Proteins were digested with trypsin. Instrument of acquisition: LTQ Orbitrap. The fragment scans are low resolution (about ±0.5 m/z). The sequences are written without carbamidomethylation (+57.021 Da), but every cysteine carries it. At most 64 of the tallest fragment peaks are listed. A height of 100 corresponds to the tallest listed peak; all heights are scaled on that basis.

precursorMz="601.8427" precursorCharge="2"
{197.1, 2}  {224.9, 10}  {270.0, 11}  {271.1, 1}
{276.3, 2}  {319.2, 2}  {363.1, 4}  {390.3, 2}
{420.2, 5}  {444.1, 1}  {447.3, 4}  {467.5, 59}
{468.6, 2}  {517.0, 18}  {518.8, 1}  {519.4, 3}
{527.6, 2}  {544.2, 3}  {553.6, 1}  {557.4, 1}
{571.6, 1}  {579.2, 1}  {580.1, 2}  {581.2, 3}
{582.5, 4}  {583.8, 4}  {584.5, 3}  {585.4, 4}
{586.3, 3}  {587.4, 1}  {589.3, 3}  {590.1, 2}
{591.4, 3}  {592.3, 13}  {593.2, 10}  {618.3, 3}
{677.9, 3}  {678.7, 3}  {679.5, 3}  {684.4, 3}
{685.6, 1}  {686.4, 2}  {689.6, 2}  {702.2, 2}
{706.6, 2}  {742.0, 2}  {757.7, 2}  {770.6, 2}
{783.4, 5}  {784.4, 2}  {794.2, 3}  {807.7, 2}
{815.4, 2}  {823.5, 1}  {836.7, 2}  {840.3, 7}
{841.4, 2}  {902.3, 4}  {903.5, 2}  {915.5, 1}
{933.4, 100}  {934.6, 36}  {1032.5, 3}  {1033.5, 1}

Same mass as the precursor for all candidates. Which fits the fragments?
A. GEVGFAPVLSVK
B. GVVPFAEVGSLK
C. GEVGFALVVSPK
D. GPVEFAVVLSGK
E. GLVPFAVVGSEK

The answer is E, GLVPFAVVGSEK. Looking at matched b and y ions, we get 1 for A, 1 for B, 0 for C, 0 for D and 16 for E.

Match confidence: 0.99
Explained peaks: b3 (270.0); y3 (363.1); y4 (420.2); y9++ (467.5); y10++ (517.0); b6 (585.4); y6 (618.3); b7 (684.4); b8 (783.4); b8 isotope (784.4); b9 (840.3); b9 isotope (841.4); y9 (933.4); y9 isotope (934.6); y10 (1032.5); y10 isotope (1033.5)